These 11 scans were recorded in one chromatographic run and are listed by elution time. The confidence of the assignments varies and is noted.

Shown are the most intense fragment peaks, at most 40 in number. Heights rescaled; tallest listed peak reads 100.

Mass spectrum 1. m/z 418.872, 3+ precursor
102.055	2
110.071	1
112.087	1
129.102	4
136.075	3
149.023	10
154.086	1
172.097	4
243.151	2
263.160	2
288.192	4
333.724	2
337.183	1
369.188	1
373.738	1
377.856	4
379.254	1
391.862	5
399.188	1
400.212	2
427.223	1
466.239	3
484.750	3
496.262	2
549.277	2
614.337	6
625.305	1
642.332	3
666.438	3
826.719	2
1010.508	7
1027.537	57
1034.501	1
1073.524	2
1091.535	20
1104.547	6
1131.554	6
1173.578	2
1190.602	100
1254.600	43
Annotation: y3 = 466.24 | b5 = 642.33 | b8 = 1073.52 | y4-64 = 549.28 | y8-64 = 1034.50 | b4-17 = 496.26 | b5-17 = 625.31 | a5 = 614.34 | precursor = 1254.60 | imm. E = 102.06 | imm. R-17 = 112.09 | imm. Y = 136.08
Call: RAREEM[Oxidation]QRY [likely, 80%]

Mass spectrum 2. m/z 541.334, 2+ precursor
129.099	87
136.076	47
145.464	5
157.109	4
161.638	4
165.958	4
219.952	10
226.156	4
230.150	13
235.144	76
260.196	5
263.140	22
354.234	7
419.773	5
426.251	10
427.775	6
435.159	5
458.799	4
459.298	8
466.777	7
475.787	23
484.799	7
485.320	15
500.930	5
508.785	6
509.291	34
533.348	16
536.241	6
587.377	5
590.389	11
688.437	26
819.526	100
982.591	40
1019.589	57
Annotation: y2 = 260.20 | y5 = 590.39 | y7 = 819.53 | y8 = 982.59 | b2 = 263.14 | b8^2+ = 475.79 | b8-18^2+ = 466.78 | a2 = 235.14 | int TK = 230.15 | imm. Y = 136.08
Call: VYTKKTTKL [probable, 90%]
Species: Homo sapiens
Order not shown by the fragments: T3-K4, K5-T7

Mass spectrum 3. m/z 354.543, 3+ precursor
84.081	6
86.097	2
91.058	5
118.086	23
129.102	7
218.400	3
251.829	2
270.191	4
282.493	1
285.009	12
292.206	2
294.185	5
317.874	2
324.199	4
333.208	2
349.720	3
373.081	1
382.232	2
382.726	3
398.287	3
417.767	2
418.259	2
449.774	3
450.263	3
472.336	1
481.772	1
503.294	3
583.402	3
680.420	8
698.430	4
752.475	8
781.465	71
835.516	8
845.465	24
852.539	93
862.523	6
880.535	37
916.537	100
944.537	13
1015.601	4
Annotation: y1 = 118.09 | b2 = 270.19 | b3 = 398.29 | b5 = 583.40 | b5^2+ = 292.21 | b6 = 698.43 | b6^2+ = 349.72 | b7 = 845.47 | b8 = 944.54 | b6-18 = 680.42 | b7-64 = 781.47 | b8-64 = 880.54 | a8 = 916.54 | precursor-64^3+ = 333.21 | imm. K-17 = 84.08 | imm. L/I = 86.10
Call: RLKGKDM[Oxidation]VV [confident, 99%]
Species: Homo sapiens
Order not shown by the fragments: R1-L2, G4-K5

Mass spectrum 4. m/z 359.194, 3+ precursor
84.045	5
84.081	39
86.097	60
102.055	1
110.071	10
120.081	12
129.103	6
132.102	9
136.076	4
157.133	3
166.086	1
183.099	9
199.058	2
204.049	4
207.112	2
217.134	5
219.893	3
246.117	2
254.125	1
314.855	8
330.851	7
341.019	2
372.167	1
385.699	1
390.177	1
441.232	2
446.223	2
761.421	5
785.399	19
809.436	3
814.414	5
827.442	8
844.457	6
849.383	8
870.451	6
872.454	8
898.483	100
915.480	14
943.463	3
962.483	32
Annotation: none made
Call: no reliable match

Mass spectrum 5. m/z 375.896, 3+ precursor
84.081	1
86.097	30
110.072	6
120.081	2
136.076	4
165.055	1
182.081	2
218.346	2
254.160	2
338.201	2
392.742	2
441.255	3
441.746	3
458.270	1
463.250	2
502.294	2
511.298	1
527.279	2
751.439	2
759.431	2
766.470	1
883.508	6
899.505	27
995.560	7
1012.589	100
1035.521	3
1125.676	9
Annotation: y4 = 502.29 | y6 = 759.43 | y7^2+ = 458.27 | y8 = 1012.59 | y8^3+ = 338.20 | y8-17 = 995.56 | precursor = 1125.68 | int PR = 254.16 | int PRKE = 511.30 | int PRKEVR = 766.47 | imm. K-17 = 84.08 | imm. L/I = 86.10
Call: IPRKEVRDL [probable, 90%]
Species: Homo sapiens
Order not shown by the fragments: K4-E5, V6-L9

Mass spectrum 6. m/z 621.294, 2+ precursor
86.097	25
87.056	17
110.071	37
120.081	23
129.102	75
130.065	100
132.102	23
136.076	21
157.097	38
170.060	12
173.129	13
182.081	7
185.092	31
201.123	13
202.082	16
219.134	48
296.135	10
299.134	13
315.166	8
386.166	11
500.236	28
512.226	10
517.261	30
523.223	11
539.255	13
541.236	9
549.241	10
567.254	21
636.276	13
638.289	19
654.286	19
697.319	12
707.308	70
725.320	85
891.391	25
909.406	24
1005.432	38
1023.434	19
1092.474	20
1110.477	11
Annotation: y1 = 132.10 | y2 = 219.13 | y5 = 517.26 | b2 = 185.09 | b6 = 567.25 | b7 = 654.29 | b8 = 725.32 | b10 = 909.41 | b11^2+ = 512.23 | b12 = 1110.48 | y2-18 = 201.12 | y3-18 = 315.17 | y5-17 = 500.24 | b6-18 = 549.24 | b7-18 = 636.28 | b8-18 = 707.31 | b10-18 = 891.39 | b11-18 = 1005.43 | b12-18 = 1092.47 | a2 = 157.10 | a6 = 539.26 | int SN = 202.08 | int SAH = 296.14 | int PSN = 299.13 | int PSNS = 386.17 | imm. L/I = 86.10 | imm. N = 87.06 | imm. H = 110.07
Call: SPSSAHSAPSNSL [confident, 98%]
Species: Homo sapiens
Order not shown by the fragments: S1-P2, S3-H6, P9-S10

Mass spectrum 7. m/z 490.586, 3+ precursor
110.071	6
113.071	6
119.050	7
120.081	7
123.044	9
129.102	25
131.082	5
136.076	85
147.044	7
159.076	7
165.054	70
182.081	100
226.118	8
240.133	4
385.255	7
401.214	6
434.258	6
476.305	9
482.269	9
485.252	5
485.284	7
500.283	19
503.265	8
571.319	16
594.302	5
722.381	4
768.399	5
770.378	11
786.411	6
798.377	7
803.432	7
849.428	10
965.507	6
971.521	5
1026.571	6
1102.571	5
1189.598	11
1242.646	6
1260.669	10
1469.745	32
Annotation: y1 = 182.08 | b2 = 159.08 | b4 = 401.21 | b5 = 500.28 | b6 = 571.32 | b8 = 786.41 | b10 = 971.52 | b11 = 1102.57 | b12 = 1189.60 | b5-18 = 482.27 | b8-18 = 768.40 | a2 = 131.08 | precursor = 1469.75 | imm. Y = 136.08
Call: GTNKVASQKGMSVY [confident, 99%]
Species: Homo sapiens
Order not shown by the fragments: G1-T2, N3-K4, S7-Q8, K9-G10

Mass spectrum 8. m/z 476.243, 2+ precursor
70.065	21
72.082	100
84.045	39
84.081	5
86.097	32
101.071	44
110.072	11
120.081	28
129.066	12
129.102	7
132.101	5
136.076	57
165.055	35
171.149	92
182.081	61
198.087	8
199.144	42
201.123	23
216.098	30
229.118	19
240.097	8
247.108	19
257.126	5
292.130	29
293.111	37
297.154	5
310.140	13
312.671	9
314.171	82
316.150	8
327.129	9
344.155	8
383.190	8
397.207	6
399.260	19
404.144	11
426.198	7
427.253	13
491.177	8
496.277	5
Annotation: y1 = 182.08 | y2 = 310.14 | b2 = 199.14 | b3 = 314.17 | b4 = 427.25 | y2-18 = 292.13 | y2-17 = 293.11 | b5-18 = 496.28 | a2 = 171.15 | a4 = 399.26 | int SQ-18 = 198.09 | int IS = 201.12 | int SQ = 216.10 | int DI = 229.12 | int QQ = 257.13 | int DIS = 316.15 | int SQQ = 344.16 | imm. V = 72.08 | imm. Q-17 = 84.05 | imm. L/I = 86.10 | imm. Q = 101.07 | imm. Y = 136.08
Call: VVDISQQY [probable, 85%]
Species: Homo sapiens
Order not shown by the fragments: S5-Q6

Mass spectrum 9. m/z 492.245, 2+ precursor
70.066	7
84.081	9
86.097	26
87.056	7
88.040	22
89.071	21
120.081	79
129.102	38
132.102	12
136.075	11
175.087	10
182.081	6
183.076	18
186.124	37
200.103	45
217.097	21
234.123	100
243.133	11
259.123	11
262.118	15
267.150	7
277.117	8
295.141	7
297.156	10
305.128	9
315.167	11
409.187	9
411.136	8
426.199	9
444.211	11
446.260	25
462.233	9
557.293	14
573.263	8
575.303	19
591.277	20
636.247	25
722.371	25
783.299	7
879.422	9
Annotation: y1 = 132.10 | y4 = 446.26 | y5 = 575.30 | y6 = 722.37 | b2 = 262.12 | b3 = 409.19 | y2-18 = 243.13 | y5-18 = 557.29 | a1 = 87.06 | a2 = 234.12 | int GK = 186.12 | int FE = 277.12 | int EGK-18 = 297.16 | int EGK = 315.17 | int EGKE = 444.21 | int FEGK = 462.23 | imm. K-17 = 84.08 | imm. L/I = 86.10 | imm. F = 120.08
Call: NFFEGKEL [probable, 85%]
Order not shown by the fragments: N1-F2, G5-E7

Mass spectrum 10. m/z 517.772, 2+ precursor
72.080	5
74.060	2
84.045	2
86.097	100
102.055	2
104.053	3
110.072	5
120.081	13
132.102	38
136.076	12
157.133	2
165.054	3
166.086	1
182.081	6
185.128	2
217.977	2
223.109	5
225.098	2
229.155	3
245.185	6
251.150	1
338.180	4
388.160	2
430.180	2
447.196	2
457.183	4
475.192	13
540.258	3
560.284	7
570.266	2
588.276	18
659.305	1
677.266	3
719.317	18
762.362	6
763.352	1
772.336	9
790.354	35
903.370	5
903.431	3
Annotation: y1 = 132.10 | y2 = 245.19 | b4 = 475.19 | b5 = 588.28 | b6 = 719.32 | b7 = 790.35 | b8 = 903.43 | b4-18 = 457.18 | b5-18 = 570.27 | b7-18 = 772.34 | a2 = 223.11 | a4 = 447.20 | a5 = 560.28 | a7 = 762.36 | int AL-28 = 157.13 | int AL = 185.13 | int SH = 225.10 | int HI = 251.15 | int SHI = 338.18 | int YSH = 388.16 | imm. L/I = 86.10 | imm. M = 104.05 | imm. H = 110.07 | imm. Y = 136.08
Call: SYSHIMALI [probable, 90%]
Species: Homo sapiens
Order not shown by the fragments: S1-H4

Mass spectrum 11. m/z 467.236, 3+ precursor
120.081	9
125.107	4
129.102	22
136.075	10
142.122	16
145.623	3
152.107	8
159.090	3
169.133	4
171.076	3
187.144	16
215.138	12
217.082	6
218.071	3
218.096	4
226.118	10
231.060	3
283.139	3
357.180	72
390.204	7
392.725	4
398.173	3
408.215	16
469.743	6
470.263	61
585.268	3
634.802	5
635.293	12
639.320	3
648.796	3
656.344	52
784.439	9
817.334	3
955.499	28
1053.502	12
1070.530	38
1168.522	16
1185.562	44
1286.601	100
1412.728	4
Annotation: none made
Call: none found

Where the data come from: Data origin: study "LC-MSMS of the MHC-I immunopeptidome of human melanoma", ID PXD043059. Taxonomy: Homo sapiens. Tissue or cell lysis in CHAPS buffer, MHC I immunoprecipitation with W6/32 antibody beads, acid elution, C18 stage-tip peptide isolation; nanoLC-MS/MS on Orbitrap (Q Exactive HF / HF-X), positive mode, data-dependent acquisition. Sample conditions: extract: MHC class I immunoprecipitated peptides. Take into account that no protease digestion was applied to these peptides.